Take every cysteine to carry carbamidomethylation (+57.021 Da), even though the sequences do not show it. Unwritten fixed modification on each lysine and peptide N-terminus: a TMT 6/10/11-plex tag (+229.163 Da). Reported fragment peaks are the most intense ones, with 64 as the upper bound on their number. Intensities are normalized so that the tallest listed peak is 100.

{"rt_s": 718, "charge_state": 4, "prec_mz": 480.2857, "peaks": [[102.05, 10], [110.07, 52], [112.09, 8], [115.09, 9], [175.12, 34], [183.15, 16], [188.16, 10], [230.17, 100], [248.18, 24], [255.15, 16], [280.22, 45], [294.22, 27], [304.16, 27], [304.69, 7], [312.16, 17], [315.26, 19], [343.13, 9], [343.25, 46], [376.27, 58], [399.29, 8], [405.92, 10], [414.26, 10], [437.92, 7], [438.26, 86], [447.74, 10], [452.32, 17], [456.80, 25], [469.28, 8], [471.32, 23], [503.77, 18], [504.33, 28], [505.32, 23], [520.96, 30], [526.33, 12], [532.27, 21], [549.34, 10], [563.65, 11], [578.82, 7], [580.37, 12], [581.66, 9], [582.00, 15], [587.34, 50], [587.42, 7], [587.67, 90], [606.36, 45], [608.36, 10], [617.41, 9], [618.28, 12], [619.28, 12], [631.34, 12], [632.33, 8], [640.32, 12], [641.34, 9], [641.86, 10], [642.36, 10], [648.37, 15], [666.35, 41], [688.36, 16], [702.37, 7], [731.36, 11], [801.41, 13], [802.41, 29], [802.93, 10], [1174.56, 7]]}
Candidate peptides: {"KPLDREDTEK": 0.99}
PTMs: only the fixed ones | Theoretical neutral mass: 1917.1140 Da | Backbone bonds with an ion: 6 of 9 | Stretches of unproven order: P2-L3, R5-D7
Peak assignments: imm. E = 102.05 | imm. R-17 = 112.09 | tag ion = 230.17 | b1^2+ = 294.22 | y1 = 376.27 | b3^2+ = 399.29 | b7^3+ = 438.26 | b4^2+ = 456.80 | y6^2+ = 503.77 | y2 = 505.32 | b5-17^2+ = 526.33 | b1 = 587.42 | y3 = 606.36 | b7-17^2+ = 648.37 | y9^2+ = 666.35

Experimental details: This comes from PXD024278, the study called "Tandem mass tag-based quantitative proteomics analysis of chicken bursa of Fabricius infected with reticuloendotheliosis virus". Species sampled: Gallus gallus. Sample details: strain: specific-pathogen-free chicken; material: bursa of Fabricius; fraction: 8. The digesting enzyme was trypsin. Instrument and fragmentation method: Q Exactive Plus, HCD.